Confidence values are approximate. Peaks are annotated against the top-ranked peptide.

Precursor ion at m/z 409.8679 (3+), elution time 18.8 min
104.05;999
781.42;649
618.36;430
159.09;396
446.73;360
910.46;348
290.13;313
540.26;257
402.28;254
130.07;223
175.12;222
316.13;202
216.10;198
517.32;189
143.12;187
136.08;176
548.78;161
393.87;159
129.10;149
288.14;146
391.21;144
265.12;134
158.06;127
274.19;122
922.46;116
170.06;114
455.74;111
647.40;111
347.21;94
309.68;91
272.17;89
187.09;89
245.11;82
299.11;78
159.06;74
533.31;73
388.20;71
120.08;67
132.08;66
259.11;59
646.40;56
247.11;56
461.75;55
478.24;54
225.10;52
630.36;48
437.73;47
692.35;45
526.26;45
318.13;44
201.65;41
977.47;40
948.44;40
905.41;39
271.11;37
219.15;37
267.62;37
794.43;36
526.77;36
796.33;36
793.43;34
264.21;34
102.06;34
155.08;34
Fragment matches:
175.12 y1 +R
274.19 y2 +V
402.28 y3 +K
201.65 y3(2+)
517.32 y4 +D
618.36 y5 +T
309.68 y5(2+)
781.42 y6 +Y
391.21 y6(2+)
910.46 y7 +E
455.74 y7(2+)
548.78 y8(2+) +W
318.13 b2 +MW
446.73 y7-18(2+)
540.26 y8-17(2+)
290.13 a2
247.11 int(YT-18)
265.12 int(YT)
288.14 int(WE-28)
316.13 int(WE)
102.06 imm. E
104.05 imm. M
136.08 imm. Y
159.09 imm. W
Ranked matches:
* MWEYTDKVR (prob. 0.99)
Elemental formula: C55H82N14O16S
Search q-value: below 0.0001
Source protein: Nitrogen fixation protein NifU (nifU, A0A4P6HJT1)
Location: 1-9
Observed mass: 1226.582 Da

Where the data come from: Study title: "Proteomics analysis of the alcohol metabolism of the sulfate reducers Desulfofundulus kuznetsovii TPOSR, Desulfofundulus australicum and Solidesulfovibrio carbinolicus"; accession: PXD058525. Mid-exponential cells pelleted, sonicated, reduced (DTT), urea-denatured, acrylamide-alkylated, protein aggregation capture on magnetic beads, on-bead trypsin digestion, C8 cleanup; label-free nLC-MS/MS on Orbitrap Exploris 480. Digestion protease: trypsin. Tandem mass spectra were obtained on Orbitrap Exploris 480 by means of HCD fragmentation.